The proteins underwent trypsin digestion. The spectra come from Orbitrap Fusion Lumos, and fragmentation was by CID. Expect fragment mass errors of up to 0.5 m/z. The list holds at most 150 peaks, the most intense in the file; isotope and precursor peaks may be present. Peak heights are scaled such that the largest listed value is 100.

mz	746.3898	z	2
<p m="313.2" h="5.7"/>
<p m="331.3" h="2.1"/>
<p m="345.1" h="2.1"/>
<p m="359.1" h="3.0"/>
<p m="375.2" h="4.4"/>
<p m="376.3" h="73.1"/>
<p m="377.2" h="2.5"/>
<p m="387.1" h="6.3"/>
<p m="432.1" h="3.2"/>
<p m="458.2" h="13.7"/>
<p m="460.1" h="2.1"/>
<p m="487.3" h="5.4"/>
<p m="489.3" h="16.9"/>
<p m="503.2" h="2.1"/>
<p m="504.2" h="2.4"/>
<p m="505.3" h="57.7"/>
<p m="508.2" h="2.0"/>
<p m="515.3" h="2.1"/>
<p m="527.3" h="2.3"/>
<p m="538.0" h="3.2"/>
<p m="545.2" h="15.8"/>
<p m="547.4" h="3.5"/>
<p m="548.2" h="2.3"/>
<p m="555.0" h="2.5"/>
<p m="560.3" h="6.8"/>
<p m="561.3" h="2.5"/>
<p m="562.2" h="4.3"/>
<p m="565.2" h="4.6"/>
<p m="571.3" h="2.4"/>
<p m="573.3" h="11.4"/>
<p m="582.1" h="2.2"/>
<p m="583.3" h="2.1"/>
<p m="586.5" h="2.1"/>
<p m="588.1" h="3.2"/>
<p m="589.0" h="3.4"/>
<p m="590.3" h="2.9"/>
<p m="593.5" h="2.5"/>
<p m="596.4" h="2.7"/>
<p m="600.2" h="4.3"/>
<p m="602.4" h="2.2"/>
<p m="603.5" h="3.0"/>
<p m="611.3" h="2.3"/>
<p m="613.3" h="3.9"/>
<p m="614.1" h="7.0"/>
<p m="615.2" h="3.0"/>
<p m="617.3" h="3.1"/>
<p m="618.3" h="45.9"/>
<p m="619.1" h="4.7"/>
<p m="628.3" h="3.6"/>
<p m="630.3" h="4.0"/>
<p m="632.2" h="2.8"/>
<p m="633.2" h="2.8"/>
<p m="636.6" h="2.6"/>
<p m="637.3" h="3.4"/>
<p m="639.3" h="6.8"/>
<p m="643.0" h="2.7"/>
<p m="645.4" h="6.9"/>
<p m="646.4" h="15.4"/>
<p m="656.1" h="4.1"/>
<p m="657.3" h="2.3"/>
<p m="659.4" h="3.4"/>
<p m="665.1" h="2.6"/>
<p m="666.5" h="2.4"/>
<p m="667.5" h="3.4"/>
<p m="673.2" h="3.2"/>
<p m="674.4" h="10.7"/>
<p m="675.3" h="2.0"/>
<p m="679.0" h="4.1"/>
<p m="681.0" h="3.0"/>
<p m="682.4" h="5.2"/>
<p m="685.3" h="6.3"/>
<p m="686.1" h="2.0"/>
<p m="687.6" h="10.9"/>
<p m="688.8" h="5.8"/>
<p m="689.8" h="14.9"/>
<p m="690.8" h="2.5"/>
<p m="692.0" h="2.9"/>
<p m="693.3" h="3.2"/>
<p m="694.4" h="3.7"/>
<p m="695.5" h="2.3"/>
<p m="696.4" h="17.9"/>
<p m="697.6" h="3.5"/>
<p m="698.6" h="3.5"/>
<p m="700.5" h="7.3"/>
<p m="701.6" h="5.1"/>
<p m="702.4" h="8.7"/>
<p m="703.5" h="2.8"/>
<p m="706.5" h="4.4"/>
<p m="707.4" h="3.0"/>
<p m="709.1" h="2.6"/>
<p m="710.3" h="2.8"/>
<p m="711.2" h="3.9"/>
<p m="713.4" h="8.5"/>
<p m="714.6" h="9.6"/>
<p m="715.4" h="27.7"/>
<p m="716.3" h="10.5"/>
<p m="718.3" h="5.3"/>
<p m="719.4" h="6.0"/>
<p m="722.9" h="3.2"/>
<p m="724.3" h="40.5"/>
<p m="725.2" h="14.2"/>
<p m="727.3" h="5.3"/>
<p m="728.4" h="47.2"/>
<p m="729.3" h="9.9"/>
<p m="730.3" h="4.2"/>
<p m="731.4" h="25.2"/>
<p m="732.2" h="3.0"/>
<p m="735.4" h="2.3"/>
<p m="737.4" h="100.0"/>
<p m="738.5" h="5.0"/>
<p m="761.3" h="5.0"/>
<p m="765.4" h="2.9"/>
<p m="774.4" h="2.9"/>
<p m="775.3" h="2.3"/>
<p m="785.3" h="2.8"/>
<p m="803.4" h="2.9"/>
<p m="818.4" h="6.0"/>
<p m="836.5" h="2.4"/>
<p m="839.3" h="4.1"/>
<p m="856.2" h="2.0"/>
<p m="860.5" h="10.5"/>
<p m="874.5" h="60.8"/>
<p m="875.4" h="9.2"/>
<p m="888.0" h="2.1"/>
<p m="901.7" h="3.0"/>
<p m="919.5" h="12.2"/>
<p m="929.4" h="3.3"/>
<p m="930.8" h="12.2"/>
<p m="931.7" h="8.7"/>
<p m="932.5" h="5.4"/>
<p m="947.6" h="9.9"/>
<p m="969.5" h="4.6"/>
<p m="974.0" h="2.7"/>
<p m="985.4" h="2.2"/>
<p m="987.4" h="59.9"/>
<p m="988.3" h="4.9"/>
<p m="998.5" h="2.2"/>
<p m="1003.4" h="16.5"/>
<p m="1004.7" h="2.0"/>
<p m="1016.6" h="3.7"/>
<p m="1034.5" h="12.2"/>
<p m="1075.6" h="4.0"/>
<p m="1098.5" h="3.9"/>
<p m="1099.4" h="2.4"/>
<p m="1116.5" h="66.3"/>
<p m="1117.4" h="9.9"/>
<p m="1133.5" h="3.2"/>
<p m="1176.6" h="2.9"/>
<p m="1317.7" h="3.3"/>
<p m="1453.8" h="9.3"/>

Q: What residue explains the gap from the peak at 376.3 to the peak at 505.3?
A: That is a gap of 129.0, so it matches glutamate (E) (residue mass 129.0).

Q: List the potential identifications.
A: (ac)-ASEGASSEIIEK(tmt) (0.99)

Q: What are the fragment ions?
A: 376.3 [y1], 505.3 [y2], 618.3 [y3], 731.4 [y4], 860.5 [y5], 947.6 [y6], 1034.5 [y7], 646.4 [y10++], 689.8 [y11++], 387.1 [b4], 458.2 [b5], 545.2 [b6], 632.2 [b7], 761.3 [b8], 874.5 [b9], 987.4 [b10], 1116.5 [b11], 487.3 [y2-H2O], 713.4 [y4-H2O], 527.3 [b6-H2O], 969.5 [b10-H2O], 1098.5 [b11-H2O], 737.4 [precursor-H2O++], 377.2 [y1 iso1], 732.2 [y4 iso1], 875.4 [b9 iso1], 988.3 [b10 iso1], 1099.4 [b11-H2O iso1], 1117.4 [b11 iso1]

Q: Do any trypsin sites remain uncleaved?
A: None.

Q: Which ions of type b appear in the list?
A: b4, b5, b6, b7, b8, b9, b10 and b11.

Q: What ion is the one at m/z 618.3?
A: mz=618.3; ion=y3; description=the last 3 residues (IEK), charge 1+